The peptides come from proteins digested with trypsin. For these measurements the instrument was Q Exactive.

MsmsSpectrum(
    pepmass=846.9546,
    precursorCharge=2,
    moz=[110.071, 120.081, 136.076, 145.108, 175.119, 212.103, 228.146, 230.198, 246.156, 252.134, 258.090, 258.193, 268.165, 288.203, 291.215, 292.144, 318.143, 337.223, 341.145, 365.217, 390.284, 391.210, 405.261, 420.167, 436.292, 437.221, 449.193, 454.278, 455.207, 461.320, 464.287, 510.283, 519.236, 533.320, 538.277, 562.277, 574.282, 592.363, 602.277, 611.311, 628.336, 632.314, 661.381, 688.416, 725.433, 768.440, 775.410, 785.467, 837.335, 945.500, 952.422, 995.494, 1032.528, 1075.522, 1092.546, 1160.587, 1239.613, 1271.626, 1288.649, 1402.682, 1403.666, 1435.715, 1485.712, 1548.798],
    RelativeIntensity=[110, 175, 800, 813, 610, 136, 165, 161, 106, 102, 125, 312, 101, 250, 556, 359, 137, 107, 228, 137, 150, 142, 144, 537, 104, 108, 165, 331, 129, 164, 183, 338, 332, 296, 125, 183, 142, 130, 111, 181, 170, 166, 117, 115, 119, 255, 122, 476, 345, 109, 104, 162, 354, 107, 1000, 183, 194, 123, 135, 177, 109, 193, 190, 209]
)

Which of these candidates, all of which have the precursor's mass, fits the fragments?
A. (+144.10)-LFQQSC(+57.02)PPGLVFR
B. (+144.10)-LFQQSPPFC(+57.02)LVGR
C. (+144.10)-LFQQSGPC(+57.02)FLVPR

A, that is, (+144.10)-LFQQSC(+57.02)PPGLVFR. Looking at matched b and y ions, we get 12 for A, 10 for B and 10 for C.

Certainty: very strong, 99%
Peak annotations: 120.08 (immonium F); 145.11 (tag ion); 175.12 (y1+); 230.20 (a1+); 252.13 (int PPG); 258.19 (b1+); 268.17 (int PGL); 365.22 (int PPGL); 405.26 (b2+); 464.29 (int PPGLV); 533.32 (b3+); 661.38 (b4+); 688.42 (y6+); 768.44 (y7-NH3+); 785.47 (y7+); 945.50 (y8+); 1032.53 (y9+); 1160.59 (y10+); 1271.63 (y11-NH3+); 1288.65 (y11+); 1435.72 (y12+)